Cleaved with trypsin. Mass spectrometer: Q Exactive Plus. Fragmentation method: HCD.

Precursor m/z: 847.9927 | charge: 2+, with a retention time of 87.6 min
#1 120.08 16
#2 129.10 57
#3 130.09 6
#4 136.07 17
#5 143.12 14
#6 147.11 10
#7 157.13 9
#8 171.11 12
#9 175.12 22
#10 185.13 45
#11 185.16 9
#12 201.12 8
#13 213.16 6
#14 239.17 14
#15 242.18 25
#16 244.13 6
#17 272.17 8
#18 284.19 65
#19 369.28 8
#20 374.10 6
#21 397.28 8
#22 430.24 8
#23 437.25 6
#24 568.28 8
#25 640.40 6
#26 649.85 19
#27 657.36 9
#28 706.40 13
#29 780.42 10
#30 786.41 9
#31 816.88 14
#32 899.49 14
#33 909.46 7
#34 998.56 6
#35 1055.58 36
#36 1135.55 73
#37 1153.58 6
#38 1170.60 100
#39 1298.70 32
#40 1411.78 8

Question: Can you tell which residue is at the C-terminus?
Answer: Arginine (R).

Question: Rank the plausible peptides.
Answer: IAVLKDGVLQ(deam)QVGTPR - highly likely, 95%

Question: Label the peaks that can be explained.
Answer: int AV-CO at 143.12, a2 at 157.13, int AV at 171.11, y1 at 175.12, b2 at 185.13, int VL-CO at 185.16, int VL at 213.16, int LK at 242.18, int KD at 244.13, y2 at 272.17, b3 at 284.19, a4 at 369.28, b4 at 397.28, y4 at 430.24, b6 at 640.40, y12^2+ at 649.85, y6 at 657.36, y13^2+ at 706.40, y7 at 786.41, y8 at 899.49, y9 at 998.56, y10 at 1055.58, y11-NH3 at 1153.58, y11 at 1170.60, y12 at 1298.70, y13 at 1411.78